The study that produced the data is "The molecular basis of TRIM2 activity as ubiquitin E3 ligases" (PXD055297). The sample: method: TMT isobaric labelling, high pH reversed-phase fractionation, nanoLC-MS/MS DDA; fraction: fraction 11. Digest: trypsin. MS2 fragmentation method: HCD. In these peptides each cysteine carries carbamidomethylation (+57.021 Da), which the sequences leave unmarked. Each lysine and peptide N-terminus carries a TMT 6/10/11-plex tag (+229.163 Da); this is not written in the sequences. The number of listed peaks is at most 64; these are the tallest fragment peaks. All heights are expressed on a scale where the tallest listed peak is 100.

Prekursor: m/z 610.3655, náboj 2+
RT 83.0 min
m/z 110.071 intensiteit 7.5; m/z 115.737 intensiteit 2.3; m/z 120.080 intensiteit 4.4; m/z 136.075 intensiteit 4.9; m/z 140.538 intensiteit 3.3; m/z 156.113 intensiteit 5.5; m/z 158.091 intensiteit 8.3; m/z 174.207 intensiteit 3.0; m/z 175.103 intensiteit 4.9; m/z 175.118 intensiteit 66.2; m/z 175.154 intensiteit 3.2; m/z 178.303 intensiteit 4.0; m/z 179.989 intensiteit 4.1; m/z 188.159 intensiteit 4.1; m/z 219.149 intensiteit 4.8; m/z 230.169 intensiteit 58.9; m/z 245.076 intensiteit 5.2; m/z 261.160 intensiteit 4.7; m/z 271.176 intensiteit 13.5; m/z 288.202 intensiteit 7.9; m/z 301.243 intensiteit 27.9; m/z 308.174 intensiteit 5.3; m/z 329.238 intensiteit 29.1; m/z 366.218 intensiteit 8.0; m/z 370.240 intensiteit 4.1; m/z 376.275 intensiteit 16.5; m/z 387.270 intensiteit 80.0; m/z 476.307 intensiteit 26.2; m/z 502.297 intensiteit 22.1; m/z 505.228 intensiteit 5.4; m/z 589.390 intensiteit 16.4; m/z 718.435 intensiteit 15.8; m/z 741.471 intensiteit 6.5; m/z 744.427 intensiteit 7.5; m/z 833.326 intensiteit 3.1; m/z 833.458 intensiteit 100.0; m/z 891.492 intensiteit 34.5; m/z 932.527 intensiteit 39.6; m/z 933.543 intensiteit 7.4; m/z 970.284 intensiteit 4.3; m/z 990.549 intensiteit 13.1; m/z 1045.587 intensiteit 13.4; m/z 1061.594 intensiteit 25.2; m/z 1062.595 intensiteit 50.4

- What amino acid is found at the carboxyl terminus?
  R = arginine.

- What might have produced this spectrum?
  VFLEN(deam)VIR - 0.99

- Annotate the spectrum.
  y(1) +R at 175.12; y(2) +I at 288.20; y(3) +V at 387.27; y(4) +N(deam) at 502.30; y(6) +LE at 744.43; y(7) +F at 891.49; b(1) +V at 329.24; b(2) +F at 476.31; b(3) +L at 589.39; b(4) +E at 718.44; b(5) +N(deam) at 833.46; b(6) +V at 932.53; y(1)-NH3 at 158.09; y(2)-NH3 at 271.18; y(3)-NH3 at 370.24; a(1) at 301.24; internal EN(deam) at 245.08; internal FL at 261.16; internal FLEN(deam) at 505.23; imm. F at 120.08; tag ion at 230.17

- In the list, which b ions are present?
  b1, b2, b3, b4, b5 and b6.

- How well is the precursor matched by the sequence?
  Error -0.9 ppm vs. calculated m/z 610.3660.